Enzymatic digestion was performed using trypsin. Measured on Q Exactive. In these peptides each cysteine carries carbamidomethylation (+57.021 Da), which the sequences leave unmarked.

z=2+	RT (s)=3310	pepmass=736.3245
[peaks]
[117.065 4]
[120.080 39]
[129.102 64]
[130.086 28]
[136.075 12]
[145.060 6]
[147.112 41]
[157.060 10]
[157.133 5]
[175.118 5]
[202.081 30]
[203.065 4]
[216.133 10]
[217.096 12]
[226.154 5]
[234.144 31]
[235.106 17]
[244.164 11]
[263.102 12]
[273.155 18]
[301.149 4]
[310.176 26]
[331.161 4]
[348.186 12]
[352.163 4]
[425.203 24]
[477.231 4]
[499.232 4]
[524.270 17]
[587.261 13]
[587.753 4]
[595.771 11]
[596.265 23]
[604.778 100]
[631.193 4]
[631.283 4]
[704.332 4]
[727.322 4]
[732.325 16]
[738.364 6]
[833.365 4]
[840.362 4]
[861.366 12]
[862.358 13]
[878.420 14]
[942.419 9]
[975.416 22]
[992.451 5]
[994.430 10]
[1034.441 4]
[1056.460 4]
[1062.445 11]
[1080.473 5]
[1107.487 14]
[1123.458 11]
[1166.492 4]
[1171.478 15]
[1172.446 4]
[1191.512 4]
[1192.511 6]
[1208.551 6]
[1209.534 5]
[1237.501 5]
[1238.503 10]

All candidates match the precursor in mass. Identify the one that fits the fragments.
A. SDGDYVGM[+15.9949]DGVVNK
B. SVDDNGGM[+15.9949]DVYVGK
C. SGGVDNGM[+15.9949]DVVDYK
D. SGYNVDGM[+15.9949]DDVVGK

C

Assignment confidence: 99%
Ion assignments:
  117.07 a2
  129.10 y1-H2O
  130.09 y1-NH3
  136.08 imm. Y
  145.06 b2
  147.11 y1
  202.08 b3
  273.16 a4
  301.15 b4
  310.18 y2
  425.20 y3
  477.23 VVDY internal
  524.27 y4
  727.32 prec-H2O++
  738.36 y6
  878.42 y8-CH4SO
  942.42 y8
  1056.46 y9
  1107.49 y10-CH4SO
  1171.48 y10